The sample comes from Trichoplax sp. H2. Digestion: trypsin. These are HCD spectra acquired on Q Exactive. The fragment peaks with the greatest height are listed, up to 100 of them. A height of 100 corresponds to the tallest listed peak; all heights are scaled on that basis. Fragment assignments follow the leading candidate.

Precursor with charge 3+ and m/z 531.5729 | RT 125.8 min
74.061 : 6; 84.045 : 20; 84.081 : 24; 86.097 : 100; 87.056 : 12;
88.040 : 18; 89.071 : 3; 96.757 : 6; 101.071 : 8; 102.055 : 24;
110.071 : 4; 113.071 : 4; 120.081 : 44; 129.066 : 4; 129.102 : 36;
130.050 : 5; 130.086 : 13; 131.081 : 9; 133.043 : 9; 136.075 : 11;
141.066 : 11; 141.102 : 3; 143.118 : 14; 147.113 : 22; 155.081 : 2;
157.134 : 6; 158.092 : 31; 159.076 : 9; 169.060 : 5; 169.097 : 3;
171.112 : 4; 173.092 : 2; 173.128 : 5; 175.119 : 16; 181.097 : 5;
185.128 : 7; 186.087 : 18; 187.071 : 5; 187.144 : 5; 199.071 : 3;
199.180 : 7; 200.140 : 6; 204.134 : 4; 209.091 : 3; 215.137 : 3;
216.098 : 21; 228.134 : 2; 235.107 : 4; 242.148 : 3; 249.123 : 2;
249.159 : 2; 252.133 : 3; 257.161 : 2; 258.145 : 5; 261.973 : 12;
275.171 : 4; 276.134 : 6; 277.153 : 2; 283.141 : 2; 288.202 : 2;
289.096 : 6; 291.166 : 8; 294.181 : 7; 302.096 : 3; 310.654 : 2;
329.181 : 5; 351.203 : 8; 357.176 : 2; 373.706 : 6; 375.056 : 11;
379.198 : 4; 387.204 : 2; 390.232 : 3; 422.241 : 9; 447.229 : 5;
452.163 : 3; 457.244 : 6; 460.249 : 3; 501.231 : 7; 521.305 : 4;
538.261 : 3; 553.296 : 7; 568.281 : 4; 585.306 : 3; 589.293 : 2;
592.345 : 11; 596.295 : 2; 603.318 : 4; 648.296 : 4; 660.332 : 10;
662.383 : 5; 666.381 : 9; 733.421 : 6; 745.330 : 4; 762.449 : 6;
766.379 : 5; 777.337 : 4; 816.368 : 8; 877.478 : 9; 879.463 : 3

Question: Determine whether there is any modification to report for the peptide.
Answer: Yes. What should be reported: carbamidomethylation on C9.

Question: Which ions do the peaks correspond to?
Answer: {"147.113": "y1 +K", "74.061": "y1++", "294.181": "y2 +F", "457.244": "y3 +Y", "585.306": "y4 +Q", "745.330": "y5 +C(+57.02)", "816.368": "y6 +A", "200.140": "b2 +AK", "257.161": "b3 +G", "501.231": "b5 +ED", "648.296": "b6 +F", "777.337": "b7 +E", "129.102": "y1-H2O", "130.086": "y1-NH3", "277.153": "y2-NH3", "568.281": "y4-NH3", "120.081": "b3-H2O++", "84.045": "immonium E-H2O", "84.081": "immonium K-NH3", "88.040": "immonium D", "101.071": "immonium Q", "102.055": "immonium E", "133.043": "immonium C(cam)", "136.075": "immonium Y"}

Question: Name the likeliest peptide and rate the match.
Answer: AKGEDFEAC(+57.02)QYFK
Confidence: 99%
Next best: none
Probable co-eluting peptide: NADGIAVFQK, 2+, precursor 531.78. Ions: b2 186.087, y2 275.171, y3 422.241, y4 521.305, y5 592.345, y7 762.449, y8 877.478